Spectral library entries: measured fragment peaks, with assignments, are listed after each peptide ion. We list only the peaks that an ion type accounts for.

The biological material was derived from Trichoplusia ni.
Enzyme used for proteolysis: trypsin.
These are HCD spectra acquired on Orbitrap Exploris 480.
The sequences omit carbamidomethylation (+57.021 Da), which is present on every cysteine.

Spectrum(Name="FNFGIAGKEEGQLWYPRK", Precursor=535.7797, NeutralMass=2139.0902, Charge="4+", msms=[
    (120.081,100,"F immonium"),
    (129.102,9,"y1-H2O"),
    (136.076,7,"Y immonium"),
    (143.118,6,"internal-GI-CO"),
    (159.091,18,"W immonium"),
    (171.113,3,"internal-GI"),
    (186.087,2,"internal-GQ"),
    (186.124,4,"internal-GK"),
    (205.097,2,"internal-FG"),
    (234.123,10,"a2"),
    (245.092,8,"b2-NH3"),
    (254.161,2,"internal-PR"),
    (257.161,2,"internal-AGK"),
    (262.118,15,"b2"),
    (282.168,1,"y4++"),
    (318.181,2,"internal-FGI"),
    (319.140,4,"internal-NFG"),
    (375.207,3,"y5++"),
    (383.241,3,"y3-NH3"),
    (386.203,2,"internal-AGKE"),
    (400.266,19,"y3"),
    (449.180,3,"b4-NH3"),
    (466.208,1,"b4"),
    (521.275,3,"y13+++"),
    (524.291,1,"y8++"),
    (563.330,22,"y4"),
    (653.334,2,"y10++"),
    (717.381,2,"y11++"),
    (737.381,1,"y12-NH3++"),
    (745.892,6,"y12++"),
    (749.409,24,"y5"),
    (772.899,3,"y13-NH3++"),
    (781.409,10,"y13++"),
    (837.952,1,"y14++"),
    (862.491,7,"y6"),
    (866.462,7,"y15++"),
    (1030.550,1,"y8-NH3"),
    (1047.570,4,"y8"),
    (1176.620,3,"y9"),
    (1305.655,4,"y10")
])
Probability: 99%

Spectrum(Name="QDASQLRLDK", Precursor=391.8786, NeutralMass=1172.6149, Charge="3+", msms=[
    (129.103,48,"y1-H2O"),
    (130.086,44,"y1-NH3"),
    (131.082,21,"internal-AS-CO"),
    (147.113,52,"y1"),
    (159.076,49,"internal-AS"),
    (187.072,13,"internal-DA"),
    (216.098,16,"a2"),
    (226.082,18,"b2-H2O"),
    (227.066,27,"b2-NH3"),
    (322.709,19,"y5++"),
    (377.732,12,"y6-H2O++"),
    (378.224,40,"y6-NH3++"),
    (385.875,53,"parent-H2O+++"),
    (430.253,100,"y7++"),
    (465.771,45,"y8++"),
    (498.302,17,"internal-LRLD"),
    (505.254,61,"b9-H2O++"),
    (514.263,15,"b9++"),
    (523.285,16,"y9++"),
    (531.326,13,"y4"),
    (644.410,42,"y5"),
    (755.441,20,"y6-NH3"),
    (772.476,17,"y6"),
    (859.501,21,"y7")
])
Probability: 99%